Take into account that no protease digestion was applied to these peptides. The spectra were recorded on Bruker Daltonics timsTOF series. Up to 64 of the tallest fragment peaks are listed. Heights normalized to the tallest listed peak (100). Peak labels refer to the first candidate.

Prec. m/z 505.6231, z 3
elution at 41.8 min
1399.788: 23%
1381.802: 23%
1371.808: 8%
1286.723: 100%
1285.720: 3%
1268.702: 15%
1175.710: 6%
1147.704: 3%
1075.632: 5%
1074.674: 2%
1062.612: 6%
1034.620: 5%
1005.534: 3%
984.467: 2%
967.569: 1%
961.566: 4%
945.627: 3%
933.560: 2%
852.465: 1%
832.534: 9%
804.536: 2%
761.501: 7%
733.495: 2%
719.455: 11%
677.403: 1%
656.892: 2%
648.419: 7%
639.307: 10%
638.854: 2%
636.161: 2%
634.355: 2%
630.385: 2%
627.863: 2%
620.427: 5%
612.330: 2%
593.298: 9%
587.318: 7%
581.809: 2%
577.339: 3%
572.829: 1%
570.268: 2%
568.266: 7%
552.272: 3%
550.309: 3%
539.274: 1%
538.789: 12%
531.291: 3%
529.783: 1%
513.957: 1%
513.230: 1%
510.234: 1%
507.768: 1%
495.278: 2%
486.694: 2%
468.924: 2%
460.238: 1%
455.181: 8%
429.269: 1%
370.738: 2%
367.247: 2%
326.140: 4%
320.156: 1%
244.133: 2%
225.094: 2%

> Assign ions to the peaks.
225.094: b2
320.156: b6^2
326.140: b3
455.181: b4
529.783: b10-H2O^2
538.789: b10^2
568.266: b5
587.318: b11^2
639.307: b6
648.419: internal PLRAPL
1005.534: b9
1268.702: b12-H2O
1286.723: b12
1371.808: a13
1381.802: b13-H2O
1399.788: b13

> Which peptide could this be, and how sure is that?
SHTELAPLRAPLIP
Match confidence: 99%

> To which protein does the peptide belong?
SPARC (SPARC, P09486), residues 248 to 261.

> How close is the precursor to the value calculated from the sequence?
Error in ppm: -9.4 (calculated m/z 505.6278).

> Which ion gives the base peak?
m/z 1286.723 is labelled b12, which refers to the first 12 residues (SHTELAPLRAPL), charge 1+.

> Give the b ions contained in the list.
b2, b3, b4, b5, b6, b9, b10, b11, b12 and b13.